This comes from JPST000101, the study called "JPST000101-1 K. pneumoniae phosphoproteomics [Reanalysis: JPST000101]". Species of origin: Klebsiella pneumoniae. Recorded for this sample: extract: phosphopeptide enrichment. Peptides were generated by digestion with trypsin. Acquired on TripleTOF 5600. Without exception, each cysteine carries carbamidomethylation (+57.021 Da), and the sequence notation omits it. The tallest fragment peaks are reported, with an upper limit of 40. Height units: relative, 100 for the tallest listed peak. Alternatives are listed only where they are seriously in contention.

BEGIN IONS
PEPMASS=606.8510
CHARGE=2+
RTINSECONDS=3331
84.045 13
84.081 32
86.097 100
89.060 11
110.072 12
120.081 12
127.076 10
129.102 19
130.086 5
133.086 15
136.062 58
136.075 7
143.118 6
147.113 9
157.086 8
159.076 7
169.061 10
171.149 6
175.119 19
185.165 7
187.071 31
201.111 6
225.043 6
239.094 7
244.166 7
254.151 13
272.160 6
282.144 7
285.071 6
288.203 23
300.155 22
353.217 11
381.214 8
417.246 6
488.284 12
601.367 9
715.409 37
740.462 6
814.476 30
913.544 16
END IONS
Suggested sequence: EGIVVNLAELR
Certainty: confident, 99%
Runners-up: nothing close
Theoretical neutral mass: 1211.6874 Da
Precursor mass error: +0.0 ppm
Backbone bonds with an ion: 9 of 10
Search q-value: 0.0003
Observed mass: 1211.687 Da
Matched peaks:
mz,ion
86.097,imm. L/I
715.409,y6
187.071,b2
814.476,y7
288.203,y2
300.155,b3
175.119,y1
913.544,y8
84.045,imm. E-H2O
488.284,y4
169.061,b2-H2O
601.367,y5
381.214,b4-H2O
282.144,b3-H2O
159.076,a2
272.160,a3
417.246,y3